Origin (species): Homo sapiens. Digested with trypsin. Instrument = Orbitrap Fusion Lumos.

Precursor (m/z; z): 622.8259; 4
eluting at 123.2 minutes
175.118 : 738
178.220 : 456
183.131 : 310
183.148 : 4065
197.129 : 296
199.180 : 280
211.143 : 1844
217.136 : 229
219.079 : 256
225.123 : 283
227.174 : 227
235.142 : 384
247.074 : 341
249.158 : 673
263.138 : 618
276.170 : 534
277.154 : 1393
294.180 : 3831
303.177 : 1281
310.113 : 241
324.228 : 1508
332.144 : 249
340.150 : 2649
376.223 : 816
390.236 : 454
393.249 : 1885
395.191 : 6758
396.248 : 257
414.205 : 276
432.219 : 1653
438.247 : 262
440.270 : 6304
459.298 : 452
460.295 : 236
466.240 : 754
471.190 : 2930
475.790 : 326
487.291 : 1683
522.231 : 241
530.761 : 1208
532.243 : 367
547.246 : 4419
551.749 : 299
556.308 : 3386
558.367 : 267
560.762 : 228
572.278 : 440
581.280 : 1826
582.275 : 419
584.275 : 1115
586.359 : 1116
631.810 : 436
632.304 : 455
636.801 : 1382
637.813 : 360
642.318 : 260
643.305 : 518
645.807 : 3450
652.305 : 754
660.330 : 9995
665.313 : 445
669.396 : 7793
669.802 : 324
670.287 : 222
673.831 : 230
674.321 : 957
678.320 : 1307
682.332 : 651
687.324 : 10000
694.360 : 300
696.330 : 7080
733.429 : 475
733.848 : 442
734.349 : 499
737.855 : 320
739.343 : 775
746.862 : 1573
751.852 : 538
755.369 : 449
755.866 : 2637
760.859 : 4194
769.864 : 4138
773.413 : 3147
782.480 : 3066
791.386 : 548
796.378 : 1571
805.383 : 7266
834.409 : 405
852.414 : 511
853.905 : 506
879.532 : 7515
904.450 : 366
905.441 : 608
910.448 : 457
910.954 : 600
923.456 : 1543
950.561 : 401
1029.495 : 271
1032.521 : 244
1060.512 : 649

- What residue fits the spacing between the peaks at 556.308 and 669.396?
  Observed 113.088, residue mass 113.084, matched to leucine or isoleucine (L/I).

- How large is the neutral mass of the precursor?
  2487.274 Da, obtained as 4 × (m/z − 1.00728).

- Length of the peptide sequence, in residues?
  23 residues long.

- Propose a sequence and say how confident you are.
  TGLGHDASIAHTETFAPILYVFK - almost certain, 99%

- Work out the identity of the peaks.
  b14-18^2 at 687.324; y5 at 669.396; y7 at 879.532; b16^2 at 805.383; b14^2 at 696.330; y7^2 at 440.270; b15-18^2 at 760.859; b15^2 at 769.864; internal-PI-28 at 183.148; y2 at 294.180; b13^2 at 645.807; y4 at 556.308; y6 at 782.480; y3 at 393.249; internal-PI at 211.143; b12^2 at 581.280; internal-PILY at 487.291; b16-18^2 at 796.378; b10 at 923.456; internal-PIL at 324.228; y2-17 at 277.154; b13-18^2 at 636.801; b11^2 at 530.761; internal-PILYV at 586.359; y3-17 at 376.223; b8 at 739.343; b7 at 652.305; b5 at 466.240; b11 at 1060.512; internal-YV at 263.138; b10-18 at 905.441; b18^2+i at 910.954; y2-18 at 276.170; b9 at 852.414; b17^2 at 853.905; internal-PILYVF at 733.429; b18^2 at 910.448; internal-ILY at 390.236; b12-18^2 at 572.278; b9-18 at 834.409; y8 at 950.561; internal-YV-28 at 235.142; y8^2 at 475.790; y3^2 at 197.129; internal-IL-28 at 199.180; a5 at 438.247; internal-TET at 332.144; a11 at 1032.521; internal-GHD at 310.113; internal-IL at 227.174

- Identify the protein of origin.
  Alpha-aminoadipic semialdehyde dehydrogenase (ALDH7A1, P49419), residues 415 to 437.